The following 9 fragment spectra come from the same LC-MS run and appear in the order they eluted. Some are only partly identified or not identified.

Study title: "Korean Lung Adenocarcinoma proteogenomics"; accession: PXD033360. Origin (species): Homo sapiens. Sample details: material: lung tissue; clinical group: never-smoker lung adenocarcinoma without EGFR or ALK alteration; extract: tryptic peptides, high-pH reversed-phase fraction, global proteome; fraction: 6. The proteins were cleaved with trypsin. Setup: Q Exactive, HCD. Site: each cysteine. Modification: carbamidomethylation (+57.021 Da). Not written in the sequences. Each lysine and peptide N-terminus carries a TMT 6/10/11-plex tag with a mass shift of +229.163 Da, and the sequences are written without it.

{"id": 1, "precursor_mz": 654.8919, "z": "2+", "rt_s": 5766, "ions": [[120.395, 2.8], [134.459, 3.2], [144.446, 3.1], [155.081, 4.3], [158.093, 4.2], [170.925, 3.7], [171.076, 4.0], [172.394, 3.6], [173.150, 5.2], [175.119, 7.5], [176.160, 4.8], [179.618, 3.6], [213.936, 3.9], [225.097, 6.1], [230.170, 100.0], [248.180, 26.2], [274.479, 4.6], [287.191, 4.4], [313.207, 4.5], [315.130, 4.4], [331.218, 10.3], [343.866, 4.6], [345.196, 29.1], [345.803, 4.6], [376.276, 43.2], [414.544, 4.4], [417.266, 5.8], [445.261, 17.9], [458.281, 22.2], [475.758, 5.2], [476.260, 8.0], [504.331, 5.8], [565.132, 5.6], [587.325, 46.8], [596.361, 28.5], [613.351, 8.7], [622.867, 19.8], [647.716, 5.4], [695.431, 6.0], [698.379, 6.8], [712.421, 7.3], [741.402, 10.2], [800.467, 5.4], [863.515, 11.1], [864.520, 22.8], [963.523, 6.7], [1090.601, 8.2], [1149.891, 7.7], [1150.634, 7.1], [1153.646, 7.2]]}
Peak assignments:
y1 +K: 376.276
y3 +GY: 596.361
y4 +V: 695.431
y6 +PA: 863.515
b1 +T: 331.218
b2 +N: 445.261
b4 +PA: 613.351
b5 +V: 712.421
a2: 417.266
intact tag: 230.170
y6 M+1: 864.520
Proposed sequence: TNPAVGYK picked at isotope +1 (almost certain)
PTMs: only the fixed ones | Monoisotopic mass: 1306.7651 Da | Intensity explained: 45%

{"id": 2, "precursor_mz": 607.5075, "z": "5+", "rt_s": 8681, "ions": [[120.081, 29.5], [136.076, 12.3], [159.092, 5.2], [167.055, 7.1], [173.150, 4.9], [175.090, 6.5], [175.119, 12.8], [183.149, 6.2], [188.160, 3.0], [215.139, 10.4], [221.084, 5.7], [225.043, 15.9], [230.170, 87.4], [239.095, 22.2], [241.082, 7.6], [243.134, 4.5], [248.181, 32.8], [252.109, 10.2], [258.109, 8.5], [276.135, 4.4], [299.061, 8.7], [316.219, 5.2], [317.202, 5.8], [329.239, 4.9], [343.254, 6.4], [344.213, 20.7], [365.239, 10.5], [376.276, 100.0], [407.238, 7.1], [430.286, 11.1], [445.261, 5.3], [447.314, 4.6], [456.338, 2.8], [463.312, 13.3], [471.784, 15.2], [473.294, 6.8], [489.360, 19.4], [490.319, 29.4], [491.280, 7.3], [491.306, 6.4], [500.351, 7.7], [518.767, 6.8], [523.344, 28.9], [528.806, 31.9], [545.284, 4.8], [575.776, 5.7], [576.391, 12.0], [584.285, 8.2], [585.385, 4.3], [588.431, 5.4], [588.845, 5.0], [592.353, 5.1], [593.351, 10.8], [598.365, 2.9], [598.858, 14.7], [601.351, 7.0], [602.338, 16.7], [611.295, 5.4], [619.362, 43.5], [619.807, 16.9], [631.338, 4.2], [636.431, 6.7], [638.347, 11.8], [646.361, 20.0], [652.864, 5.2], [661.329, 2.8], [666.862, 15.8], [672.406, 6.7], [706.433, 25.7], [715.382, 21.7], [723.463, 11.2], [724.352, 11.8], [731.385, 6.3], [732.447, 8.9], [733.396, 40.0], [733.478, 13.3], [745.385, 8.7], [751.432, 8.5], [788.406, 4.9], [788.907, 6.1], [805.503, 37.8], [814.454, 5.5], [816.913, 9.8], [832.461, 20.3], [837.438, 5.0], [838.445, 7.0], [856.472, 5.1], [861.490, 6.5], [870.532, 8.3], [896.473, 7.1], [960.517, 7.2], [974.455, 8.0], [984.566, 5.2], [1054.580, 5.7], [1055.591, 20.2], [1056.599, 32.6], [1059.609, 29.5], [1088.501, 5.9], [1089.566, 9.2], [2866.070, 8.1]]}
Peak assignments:
y1 +K: 376.276
y2 +D: 491.306
y3 +Q: 619.362
y4 +N: 733.396
y5 +Y: 896.473
b1 +V: 329.239
b2 +T: 430.286
b3 +Y: 593.351
b4 +L: 706.433
b5 +V: 805.503
b6++ +H: 471.784
b7 +N: 1056.599
b7++: 528.806
b8++ +F: 602.338
b9++ +E: 666.862
b10++ +E: 731.385
b12++ +GG: 788.406
b13++ +G: 816.913
y2-H2O: 473.294
y3-H2O: 601.351
immonium F: 120.081
immonium Y: 136.076
intact tag: 230.170
b12++ M+1: 788.907
Proposed sequence: VTYLVHNFEEGGGVAMGM(ox)YNQDK (about even) / VTYLVHNFEEGGGVAM(ox)GMYNQDK (about even)
Same sequence; the site is what is uncertain.

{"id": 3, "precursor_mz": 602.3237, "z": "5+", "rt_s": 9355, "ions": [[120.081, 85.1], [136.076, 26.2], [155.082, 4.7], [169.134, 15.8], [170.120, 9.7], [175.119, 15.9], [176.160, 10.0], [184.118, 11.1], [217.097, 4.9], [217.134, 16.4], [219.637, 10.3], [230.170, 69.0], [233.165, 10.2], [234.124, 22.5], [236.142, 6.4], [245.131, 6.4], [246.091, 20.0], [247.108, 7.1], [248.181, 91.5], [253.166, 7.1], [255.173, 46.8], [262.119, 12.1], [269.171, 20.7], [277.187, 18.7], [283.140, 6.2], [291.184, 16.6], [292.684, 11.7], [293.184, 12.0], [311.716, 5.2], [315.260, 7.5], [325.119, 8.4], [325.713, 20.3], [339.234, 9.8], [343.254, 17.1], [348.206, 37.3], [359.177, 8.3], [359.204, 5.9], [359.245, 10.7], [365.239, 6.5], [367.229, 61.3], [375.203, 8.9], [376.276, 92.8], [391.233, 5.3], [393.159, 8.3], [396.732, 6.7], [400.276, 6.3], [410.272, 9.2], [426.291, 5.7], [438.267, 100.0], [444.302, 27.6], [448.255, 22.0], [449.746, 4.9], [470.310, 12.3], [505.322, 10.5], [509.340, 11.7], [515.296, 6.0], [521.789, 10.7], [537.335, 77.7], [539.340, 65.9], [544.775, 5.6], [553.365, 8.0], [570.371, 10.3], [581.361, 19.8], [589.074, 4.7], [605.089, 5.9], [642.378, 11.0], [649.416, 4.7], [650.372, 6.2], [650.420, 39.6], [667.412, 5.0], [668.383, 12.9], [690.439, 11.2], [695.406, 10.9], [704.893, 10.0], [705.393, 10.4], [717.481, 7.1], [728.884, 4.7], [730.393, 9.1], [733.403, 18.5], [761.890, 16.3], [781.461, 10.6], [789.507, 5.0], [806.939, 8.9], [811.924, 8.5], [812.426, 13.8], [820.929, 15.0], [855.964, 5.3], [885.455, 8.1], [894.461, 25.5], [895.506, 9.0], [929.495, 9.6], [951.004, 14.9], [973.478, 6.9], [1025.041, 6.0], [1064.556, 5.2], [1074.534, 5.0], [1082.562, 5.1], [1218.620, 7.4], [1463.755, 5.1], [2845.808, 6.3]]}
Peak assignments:
y1 +K: 376.276
y2 +Y: 539.340
y3 +E: 668.383
y6 +GGF: 929.495
y10++: 728.884
b1 +H: 367.229
b1++: 184.118
b2 +A: 438.267
b2++: 219.637
b3 +V: 537.335
b3++: 269.171
b4 +L: 650.420
b4++: 325.713
b5 +M: 781.461
b5++: 391.233
b6 +N: 895.506
b6++: 448.255
b7++ +F: 521.789
y1-NH3: 359.245
y3-H2O: 650.372
a1: 339.234
a2: 410.272
a3: 509.340
NF-CO internal: 234.124
LM internal: 245.131
MN internal: 246.091
NF internal: 262.119
LMN internal: 359.177
NFL internal: 375.203
MNF internal: 393.159
immonium F: 120.081
immonium Y: 136.076
intact tag: 230.170
Proposed sequence: HAVLMNFLFTM(ox)LREEGGFEYK picked at isotope +1 (highly likely)
PTMs: oxidation on M11 | Monoisotopic mass: 3005.5549 Da | Intensity explained: 53%

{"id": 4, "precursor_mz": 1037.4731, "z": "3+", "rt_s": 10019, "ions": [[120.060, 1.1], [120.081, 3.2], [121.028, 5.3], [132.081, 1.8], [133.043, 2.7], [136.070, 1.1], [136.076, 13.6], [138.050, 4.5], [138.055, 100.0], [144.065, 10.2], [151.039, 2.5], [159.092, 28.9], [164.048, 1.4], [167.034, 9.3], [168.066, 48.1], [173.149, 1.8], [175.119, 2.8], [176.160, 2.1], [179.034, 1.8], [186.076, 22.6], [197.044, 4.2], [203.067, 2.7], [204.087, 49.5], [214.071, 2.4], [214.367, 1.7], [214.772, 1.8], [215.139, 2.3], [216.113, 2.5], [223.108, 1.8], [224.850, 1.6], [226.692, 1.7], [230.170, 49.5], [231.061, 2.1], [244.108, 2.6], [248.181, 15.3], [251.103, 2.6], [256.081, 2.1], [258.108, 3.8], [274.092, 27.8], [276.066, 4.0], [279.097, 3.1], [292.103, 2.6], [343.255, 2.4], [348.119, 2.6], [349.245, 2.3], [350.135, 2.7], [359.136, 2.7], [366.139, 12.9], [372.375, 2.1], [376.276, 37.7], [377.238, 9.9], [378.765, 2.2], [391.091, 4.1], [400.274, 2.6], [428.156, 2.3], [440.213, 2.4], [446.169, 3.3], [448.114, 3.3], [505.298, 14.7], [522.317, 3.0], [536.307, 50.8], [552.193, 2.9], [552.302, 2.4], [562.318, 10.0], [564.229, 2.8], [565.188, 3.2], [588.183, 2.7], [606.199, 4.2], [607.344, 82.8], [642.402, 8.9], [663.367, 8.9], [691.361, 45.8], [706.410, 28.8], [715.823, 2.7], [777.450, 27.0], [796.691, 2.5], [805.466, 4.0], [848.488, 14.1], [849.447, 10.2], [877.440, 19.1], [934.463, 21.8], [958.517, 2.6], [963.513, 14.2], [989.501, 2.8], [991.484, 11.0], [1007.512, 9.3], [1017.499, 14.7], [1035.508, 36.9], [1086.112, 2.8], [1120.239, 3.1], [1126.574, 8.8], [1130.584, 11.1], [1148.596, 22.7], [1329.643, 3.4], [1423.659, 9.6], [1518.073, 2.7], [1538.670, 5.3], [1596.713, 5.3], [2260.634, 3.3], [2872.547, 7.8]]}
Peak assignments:
y1 +K: 376.276
y2 +C: 536.307
y3 +A: 607.344
y4 +V: 706.410
y5 +A: 777.450
y6 +A: 848.488
y7 +D: 963.513
y8 +Y: 1126.574
b1 +F: 377.238
b2 +Q: 505.298
b3 +G: 562.318
b4 +E: 691.361
b5 +W: 877.440
b6 +G: 934.463
b7 +T: 1035.508
b8 +I: 1148.596
b10 +CD: 1423.659
b11 +D: 1538.670
b7-H2O: 1017.499
b8-H2O: 1130.584
a1: 349.245
a4: 663.367
a5: 849.447
a7: 1007.512
DS internal: 203.067
TI internal: 215.139
WG-CO internal: 216.113
SY-CO internal: 223.108
DD internal: 231.061
WG internal: 244.108
SY internal: 251.103
DAA internal: 258.108
CD internal: 276.066
YD internal: 279.097
YDA internal: 350.135
DGW internal: 359.136
CDD internal: 391.091
GWDS internal: 446.169
CDDG internal: 448.114
immonium F: 120.081
immonium C(cam): 133.043
immonium Y: 136.076
immonium W: 159.092
intact tag: 230.170
Proposed sequence: FQGEWGTICDDGWDSYDAAVACK picked at isotope +1 (almost certain)
PTMs: only the fixed ones | Monoisotopic mass: 3108.3999 Da | Intensity explained: 60%

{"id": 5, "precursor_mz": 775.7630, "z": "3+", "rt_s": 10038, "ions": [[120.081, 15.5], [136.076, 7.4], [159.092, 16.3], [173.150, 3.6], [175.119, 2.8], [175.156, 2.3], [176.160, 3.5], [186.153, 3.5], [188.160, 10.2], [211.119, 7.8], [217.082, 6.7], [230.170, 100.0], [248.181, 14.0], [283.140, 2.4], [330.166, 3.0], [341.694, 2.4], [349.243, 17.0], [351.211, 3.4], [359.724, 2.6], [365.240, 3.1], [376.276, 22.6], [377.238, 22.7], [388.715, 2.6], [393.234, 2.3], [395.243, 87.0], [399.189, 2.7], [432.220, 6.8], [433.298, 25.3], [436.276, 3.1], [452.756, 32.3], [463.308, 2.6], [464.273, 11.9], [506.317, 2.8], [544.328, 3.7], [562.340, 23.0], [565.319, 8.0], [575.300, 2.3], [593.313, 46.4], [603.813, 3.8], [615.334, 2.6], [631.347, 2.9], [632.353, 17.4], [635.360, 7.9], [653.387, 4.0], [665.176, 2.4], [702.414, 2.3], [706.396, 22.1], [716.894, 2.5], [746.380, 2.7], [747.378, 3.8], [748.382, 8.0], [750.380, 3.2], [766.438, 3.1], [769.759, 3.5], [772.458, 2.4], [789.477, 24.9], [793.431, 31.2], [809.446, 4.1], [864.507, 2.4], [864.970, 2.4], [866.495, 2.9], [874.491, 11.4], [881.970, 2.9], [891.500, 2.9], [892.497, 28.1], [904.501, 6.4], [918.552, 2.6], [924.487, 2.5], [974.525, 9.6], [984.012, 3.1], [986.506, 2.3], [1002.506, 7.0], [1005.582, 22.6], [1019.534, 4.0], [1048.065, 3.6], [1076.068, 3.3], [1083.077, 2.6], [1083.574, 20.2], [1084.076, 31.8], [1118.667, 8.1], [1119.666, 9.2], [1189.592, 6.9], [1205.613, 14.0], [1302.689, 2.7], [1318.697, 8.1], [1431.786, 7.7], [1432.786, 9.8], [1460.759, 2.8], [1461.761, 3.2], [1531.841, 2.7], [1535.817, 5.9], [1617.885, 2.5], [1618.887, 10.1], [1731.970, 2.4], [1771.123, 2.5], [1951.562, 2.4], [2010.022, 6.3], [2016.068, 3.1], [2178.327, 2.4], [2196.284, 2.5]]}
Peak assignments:
y1 +K: 376.276
y2 +G: 433.298
y3 +E: 562.340
y4++ +R: 359.724
y5 +A: 789.477
y5++: 395.243
y6 +D: 904.501
y6++: 452.756
y7 +D: 1019.534
y8 +W: 1205.613
y9 +I: 1318.697
y10 +L: 1431.786
y12 +SV: 1617.885
y12++: 809.446
b1 +F: 377.238
b2 +S: 464.273
b3 +E: 593.313
b4 +I: 706.396
b5 +S: 793.431
b6 +V: 892.497
b7 +L: 1005.582
b8 +I: 1118.667
y3-H2O: 544.328
y4-NH3++: 351.211
y5-NH3: 772.458
y7-NH3: 1002.506
b3-H2O: 575.300
b6-H2O: 874.491
a1: 349.243
a2: 436.276
a3: 565.319
a6: 864.507
SE internal: 217.082
SEI internal: 330.166
immonium F: 120.081
immonium W: 159.092
intact tag: 230.170
b8 M+1: 1119.666
y10 M+1: 1432.786
y12 M+1: 1618.887
Proposed sequence: FSEISVLIWDDAREGK picked at isotope +2 (almost certain)
PTMs: only the fixed ones | Monoisotopic mass: 2322.2625 Da | Intensity explained: 70%

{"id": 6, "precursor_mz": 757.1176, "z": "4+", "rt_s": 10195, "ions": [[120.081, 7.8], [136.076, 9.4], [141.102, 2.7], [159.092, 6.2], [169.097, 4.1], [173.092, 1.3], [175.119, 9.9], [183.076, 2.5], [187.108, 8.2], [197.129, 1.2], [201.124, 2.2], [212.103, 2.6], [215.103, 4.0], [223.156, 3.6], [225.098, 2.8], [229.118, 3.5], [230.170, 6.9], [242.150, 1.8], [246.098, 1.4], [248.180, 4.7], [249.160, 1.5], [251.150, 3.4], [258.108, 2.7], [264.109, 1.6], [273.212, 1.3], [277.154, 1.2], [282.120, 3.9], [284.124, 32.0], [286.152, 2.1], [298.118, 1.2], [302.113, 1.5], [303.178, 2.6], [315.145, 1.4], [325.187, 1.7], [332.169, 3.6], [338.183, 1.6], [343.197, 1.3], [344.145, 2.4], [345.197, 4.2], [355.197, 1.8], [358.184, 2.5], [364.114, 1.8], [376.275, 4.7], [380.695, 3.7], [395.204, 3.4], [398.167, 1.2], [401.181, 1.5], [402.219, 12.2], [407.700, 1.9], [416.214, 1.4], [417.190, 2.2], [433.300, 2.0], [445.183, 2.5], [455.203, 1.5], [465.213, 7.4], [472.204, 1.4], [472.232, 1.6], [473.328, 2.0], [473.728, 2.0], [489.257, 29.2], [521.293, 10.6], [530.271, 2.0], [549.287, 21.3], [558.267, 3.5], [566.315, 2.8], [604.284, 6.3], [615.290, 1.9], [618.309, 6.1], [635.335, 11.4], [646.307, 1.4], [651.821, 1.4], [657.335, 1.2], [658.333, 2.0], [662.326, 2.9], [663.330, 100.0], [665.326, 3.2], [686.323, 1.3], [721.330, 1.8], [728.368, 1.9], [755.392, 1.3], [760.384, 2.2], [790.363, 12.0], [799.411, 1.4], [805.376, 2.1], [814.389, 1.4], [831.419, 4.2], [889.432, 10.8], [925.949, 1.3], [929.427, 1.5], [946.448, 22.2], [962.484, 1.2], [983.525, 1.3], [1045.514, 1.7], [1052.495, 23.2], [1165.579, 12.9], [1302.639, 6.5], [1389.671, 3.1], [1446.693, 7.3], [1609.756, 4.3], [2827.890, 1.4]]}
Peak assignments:
y1 +R: 175.119
y2 +Q: 303.178
y3 +W: 489.257
y4 +D: 604.284
y5 +W: 790.363
y6 +V: 889.432
y7 +Y: 1052.495
y8 +L: 1165.579
y9++ +H: 651.821
y10 +S: 1389.671
y11 +G: 1446.693
y12 +Y: 1609.756
y12++: 805.376
y15++ +AGL: 925.949
b1 +D: 345.197
b2 +G: 402.219
b3 +F: 549.287
b4 +N: 663.330
b5 +P: 760.384
b6 +A: 831.419
b7 +D: 946.448
b8 +V: 1045.514
y2-NH3: 286.152
y3-NH3: 472.232
b4-NH3: 646.307
b6-NH3: 814.389
b7-NH3: 929.427
a3: 521.293
a4: 635.335
PA-CO internal: 141.102
PA internal: 169.097
DV-CO internal: 187.108
VE-CO internal: 201.124
NP internal: 212.103
DV internal: 215.103
HL-CO internal: 223.156
SH internal: 225.098
VE internal: 229.118
AGL internal: 242.150
LY-CO internal: 249.160
HL internal: 251.150
EAG internal: 258.108
GSH-H2O internal: 264.109
LY internal: 277.154
GSH internal: 282.120
PAD internal: 284.124
WD internal: 302.113
WQ internal: 315.145
SHL internal: 338.183
DVE internal: 344.145
GSHL internal: 395.204
NPAD internal: 398.167
VWD internal: 401.181
YGSH internal: 445.183
immonium F: 120.081
immonium Y: 136.076
immonium W: 159.092
intact tag: 230.170
Proposed sequence: DGFNPADVEAGLYGSHLYVWDWQR picked at isotope +1 (almost certain)
PTMs: only the fixed ones | Monoisotopic mass: 3023.4405 Da | Intensity explained: 82%

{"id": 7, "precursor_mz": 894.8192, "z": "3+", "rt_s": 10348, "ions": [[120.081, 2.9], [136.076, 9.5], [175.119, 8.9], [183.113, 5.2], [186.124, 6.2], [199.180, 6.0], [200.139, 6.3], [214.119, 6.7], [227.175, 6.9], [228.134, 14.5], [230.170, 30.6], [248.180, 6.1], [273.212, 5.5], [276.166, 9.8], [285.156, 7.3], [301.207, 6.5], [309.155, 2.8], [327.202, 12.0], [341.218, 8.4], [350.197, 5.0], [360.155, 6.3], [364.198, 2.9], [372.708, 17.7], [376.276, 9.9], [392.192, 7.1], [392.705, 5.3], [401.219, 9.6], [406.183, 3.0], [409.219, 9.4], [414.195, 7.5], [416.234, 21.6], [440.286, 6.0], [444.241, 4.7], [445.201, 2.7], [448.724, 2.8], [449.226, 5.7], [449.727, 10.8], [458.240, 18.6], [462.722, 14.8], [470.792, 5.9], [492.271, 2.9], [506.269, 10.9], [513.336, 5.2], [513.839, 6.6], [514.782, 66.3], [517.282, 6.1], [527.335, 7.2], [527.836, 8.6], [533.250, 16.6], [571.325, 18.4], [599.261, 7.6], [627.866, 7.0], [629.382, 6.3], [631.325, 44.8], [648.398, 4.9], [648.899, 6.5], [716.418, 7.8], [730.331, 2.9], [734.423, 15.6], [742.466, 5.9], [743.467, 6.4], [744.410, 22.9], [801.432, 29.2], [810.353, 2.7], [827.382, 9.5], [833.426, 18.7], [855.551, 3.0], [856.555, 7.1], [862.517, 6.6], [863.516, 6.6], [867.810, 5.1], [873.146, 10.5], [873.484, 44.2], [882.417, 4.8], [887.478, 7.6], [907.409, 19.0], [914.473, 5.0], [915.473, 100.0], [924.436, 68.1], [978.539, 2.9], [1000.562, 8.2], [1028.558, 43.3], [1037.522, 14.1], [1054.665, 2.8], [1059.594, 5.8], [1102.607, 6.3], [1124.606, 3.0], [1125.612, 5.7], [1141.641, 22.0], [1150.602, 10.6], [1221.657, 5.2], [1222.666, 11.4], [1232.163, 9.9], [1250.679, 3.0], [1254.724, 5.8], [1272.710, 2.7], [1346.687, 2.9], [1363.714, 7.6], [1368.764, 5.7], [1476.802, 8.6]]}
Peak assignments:
y1 +R: 175.119
y2 +T: 276.166
y4 +PC: 533.250
b1 +A: 301.207
b2 +D: 416.234
b3 +T: 517.282
b4 +N: 631.325
b5 +L: 744.410
b6 +G: 801.432
b7 +N: 915.473
b8 +I: 1028.558
b9 +L: 1141.641
b10 +L: 1254.724
b11 +N: 1368.764
y6-CH4SO: 730.331
y7-CH4SO: 827.382
y8-CH4SO: 924.436
y9-CH4SO: 1037.522
y10-CH4SO: 1150.602
y12-CH4SO: 1363.714
y13-CH4SO: 1476.802
b9-NH3: 1124.606
a1: 273.212
a5: 716.418
a7: 887.478
a8: 1000.562
p-CH4SO+++: 873.146
NLG internal: 285.156
PPN internal: 309.155
LNV internal: 327.202
NIL internal: 341.218
LLNV internal: 440.286
intact tag: 230.170
p-CH4SO+++ M+1: 873.484
b9-NH3 M+1: 1125.612
Proposed sequence: ADTNLGNILLNVLIPPNM(ox)PCTR picked at isotope +1 (highly likely)
PTMs: oxidation on M18 | Monoisotopic mass: 2680.4243 Da | Intensity explained: 54%

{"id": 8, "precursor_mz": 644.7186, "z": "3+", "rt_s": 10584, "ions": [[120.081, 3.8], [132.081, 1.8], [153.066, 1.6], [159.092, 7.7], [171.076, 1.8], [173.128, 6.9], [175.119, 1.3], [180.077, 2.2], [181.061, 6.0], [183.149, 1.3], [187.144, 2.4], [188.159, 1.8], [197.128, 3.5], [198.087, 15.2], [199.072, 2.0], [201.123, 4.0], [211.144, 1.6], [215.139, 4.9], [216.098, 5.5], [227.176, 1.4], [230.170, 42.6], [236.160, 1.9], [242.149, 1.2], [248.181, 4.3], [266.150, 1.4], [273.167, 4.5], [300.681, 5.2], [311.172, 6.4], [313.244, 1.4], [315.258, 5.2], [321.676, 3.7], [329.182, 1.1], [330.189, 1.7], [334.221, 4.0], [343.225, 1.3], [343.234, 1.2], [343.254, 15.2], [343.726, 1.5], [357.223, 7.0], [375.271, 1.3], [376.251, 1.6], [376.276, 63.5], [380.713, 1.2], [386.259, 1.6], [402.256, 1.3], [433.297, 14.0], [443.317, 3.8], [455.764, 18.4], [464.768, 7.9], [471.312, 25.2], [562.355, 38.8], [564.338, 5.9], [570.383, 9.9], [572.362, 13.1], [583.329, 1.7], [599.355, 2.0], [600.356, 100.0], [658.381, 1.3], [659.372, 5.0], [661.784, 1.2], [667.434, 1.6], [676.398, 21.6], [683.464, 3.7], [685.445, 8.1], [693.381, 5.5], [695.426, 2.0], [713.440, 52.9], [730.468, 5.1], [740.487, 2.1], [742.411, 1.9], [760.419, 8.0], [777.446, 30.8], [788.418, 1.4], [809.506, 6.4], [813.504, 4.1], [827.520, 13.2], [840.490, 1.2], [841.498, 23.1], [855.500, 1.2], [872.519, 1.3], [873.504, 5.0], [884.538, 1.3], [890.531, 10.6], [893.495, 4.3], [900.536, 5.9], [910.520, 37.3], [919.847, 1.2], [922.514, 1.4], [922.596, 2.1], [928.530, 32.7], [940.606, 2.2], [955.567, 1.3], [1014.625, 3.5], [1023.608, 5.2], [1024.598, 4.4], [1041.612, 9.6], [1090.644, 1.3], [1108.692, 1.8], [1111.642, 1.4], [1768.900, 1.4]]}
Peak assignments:
y1 +K: 376.276
y2 +W: 562.355
y3 +N: 676.398
y4 +T: 777.446
y5 +L: 890.531
y7 +SL: 1090.644
b1 +L: 343.254
b2 +Q: 471.312
b3 +E: 600.356
b4 +I: 713.440
b5 +Q: 841.498
b6 +S: 928.530
b7 +L: 1041.612
y2-NH3++: 273.167
y3-NH3: 659.372
y3-NH3++: 330.189
y4-NH3: 760.419
y4-NH3++: 380.713
y5-H2O: 872.519
y5-NH3: 873.504
b3-NH3: 583.329
b4-H2O: 695.426
b6-H2O: 910.520
b7-H2O: 1023.608
a1: 315.258
a2: 443.317
a3: 572.362
a4: 685.445
a5: 813.504
a6: 900.536
SL-CO internal: 173.128
LT-CO internal: 187.144
LT-H2O internal: 197.128
QS-H2O internal: 198.087
SL internal: 201.123
LT internal: 215.139
QS internal: 216.098
LL internal: 227.176
IQ internal: 242.149
IQS-H2O internal: 311.172
IQS internal: 329.182
immonium W: 159.092
intact tag: 230.170
Proposed sequence: LQEIQSLLTNWK picked at isotope +1 (almost certain)
PTMs: only the fixed ones | Monoisotopic mass: 1930.1293 Da | Intensity explained: 77%

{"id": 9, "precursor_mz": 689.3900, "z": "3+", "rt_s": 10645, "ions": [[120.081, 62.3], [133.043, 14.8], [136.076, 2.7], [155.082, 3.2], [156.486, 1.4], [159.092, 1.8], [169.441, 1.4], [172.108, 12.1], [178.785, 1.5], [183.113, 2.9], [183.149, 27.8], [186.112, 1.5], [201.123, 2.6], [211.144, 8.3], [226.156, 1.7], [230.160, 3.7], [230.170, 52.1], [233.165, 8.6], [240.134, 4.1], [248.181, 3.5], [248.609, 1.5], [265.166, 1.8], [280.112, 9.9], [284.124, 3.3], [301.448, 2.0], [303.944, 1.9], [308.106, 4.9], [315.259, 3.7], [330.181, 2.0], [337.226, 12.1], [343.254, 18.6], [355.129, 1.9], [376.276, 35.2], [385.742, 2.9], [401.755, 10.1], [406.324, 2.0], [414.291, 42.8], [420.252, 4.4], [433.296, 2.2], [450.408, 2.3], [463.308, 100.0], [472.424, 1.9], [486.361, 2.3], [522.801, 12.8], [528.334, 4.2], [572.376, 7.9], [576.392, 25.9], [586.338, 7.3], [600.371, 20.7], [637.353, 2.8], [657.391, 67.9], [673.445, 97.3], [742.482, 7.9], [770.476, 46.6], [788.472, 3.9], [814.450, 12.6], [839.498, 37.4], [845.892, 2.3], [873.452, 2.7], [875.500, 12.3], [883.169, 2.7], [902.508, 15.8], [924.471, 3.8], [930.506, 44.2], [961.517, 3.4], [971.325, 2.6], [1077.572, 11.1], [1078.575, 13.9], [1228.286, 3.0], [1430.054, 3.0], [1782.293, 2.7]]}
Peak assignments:
y1 +K: 376.276
y2 +S: 463.308
y3 +I: 576.392
y4 +P: 673.445
y4++: 337.226
y5 +D: 788.472
y6 +S: 875.500
b1 +L: 343.254
b2 +A: 414.291
b3 +W: 600.371
b4 +G: 657.391
b5 +L: 770.476
b6 +C: 930.506
b7 +F: 1077.572
a1: 315.259
a3: 572.376
a5: 742.482
a6: 902.508
LS-H2O internal: 183.113
PI-CO internal: 183.149
LS internal: 201.123
PI internal: 211.144
CF-CO internal: 280.112
CF internal: 308.106
immonium F: 120.081
immonium C(cam): 133.043
immonium W: 159.092
intact tag: 230.170
b7 M+1: 1078.575
Proposed sequence: LAWGLCFLSDPISK picked at isotope +1 (almost certain)
PTMs: only the fixed ones | Monoisotopic mass: 2064.1484 Da | Intensity explained: 80%